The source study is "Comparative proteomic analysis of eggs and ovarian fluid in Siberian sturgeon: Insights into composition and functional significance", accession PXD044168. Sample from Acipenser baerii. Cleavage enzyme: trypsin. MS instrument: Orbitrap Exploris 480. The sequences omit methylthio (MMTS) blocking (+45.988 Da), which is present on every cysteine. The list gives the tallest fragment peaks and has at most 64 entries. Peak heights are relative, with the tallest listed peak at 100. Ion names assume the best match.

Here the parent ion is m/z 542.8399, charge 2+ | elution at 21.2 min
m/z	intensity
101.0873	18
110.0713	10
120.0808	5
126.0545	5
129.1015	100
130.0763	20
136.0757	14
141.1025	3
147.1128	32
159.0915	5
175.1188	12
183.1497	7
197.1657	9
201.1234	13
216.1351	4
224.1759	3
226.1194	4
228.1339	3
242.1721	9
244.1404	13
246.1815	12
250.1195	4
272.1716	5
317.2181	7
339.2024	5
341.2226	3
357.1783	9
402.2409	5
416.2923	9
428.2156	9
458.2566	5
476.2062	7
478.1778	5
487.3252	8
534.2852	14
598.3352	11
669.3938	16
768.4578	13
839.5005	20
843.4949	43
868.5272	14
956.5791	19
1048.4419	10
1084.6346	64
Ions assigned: 147.1128: y1, 246.1815: y2, 317.2181: y3, 487.3252: y5, 843.4949: y8, 956.5791: y9, 669.3938: b6, 768.4578: b7, 839.5005: b8, 129.1015: y1-H2O, 224.1759: b2-H2O, 339.2024: b3-NH3, 357.1783: int. INE, 428.2156: int. NEIA
Candidate: KINEIAVAVK (99%)
Modifications: none
Precursor mass error: +0.0 ppm
Share of listed intensity explained: 49%
Bonds covered: 7 of 9
Protein: T-complex protein 1 subunit eta (CCT7, A0AAD8GIR5)
Precursor neutral mass: 1083.665 Da